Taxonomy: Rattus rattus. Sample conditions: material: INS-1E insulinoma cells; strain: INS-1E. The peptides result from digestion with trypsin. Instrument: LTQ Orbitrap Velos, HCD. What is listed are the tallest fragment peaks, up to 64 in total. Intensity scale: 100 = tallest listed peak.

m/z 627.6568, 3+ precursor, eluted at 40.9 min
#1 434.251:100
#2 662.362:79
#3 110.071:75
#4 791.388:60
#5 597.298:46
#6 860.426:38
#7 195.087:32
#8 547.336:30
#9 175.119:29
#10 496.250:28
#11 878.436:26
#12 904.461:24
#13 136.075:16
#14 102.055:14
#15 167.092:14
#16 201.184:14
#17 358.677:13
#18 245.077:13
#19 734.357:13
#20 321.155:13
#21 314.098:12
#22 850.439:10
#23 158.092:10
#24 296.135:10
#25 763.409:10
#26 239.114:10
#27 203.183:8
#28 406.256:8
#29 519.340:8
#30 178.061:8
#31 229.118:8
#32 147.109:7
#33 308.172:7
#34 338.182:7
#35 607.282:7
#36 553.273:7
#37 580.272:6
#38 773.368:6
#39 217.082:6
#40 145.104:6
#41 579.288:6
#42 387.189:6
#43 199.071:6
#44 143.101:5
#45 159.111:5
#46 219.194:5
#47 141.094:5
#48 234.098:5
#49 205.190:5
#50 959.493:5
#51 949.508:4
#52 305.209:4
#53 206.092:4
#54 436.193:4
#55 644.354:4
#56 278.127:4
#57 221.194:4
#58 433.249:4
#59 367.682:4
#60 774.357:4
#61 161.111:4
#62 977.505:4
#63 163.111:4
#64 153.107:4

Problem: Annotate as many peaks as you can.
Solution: immonium E = 102.06, immonium H = 110.07, immonium Y = 136.08, y1-NH3 = 158.09, internal GH-CO = 167.09, y1 = 175.12, internal GH = 195.09, internal ES-H2O = 199.07, internal ES = 217.08, internal ID = 229.12, internal HT = 239.11, internal DE = 245.08, internal GHT-H2O = 278.13, internal GHT = 296.14, whole tag = 305.21, internal LGH = 308.17, y2-NH3 = 321.16, y2 = 338.18, y6-H2O++ = 358.68, y6++ = 367.68, y7-H2O++ = 387.19, a1 = 406.26, b1 = 434.25, y4 = 496.25, a2 = 519.34, b2 = 547.34, y5-H2O = 579.29, y5-NH3 = 580.27, y5 = 597.30, b3-H2O = 644.35, b3 = 662.36, y6 = 734.36, y7-NH3 = 774.36, a5 = 850.44, b5-H2O = 860.43, b5 = 878.44, y8 = 904.46, a6 = 949.51, b6-H2O = 959.49, b6 = 977.51

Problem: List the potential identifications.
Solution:
1. [+304.2054]-EIDESVLGHTGTYR [firm, 99%]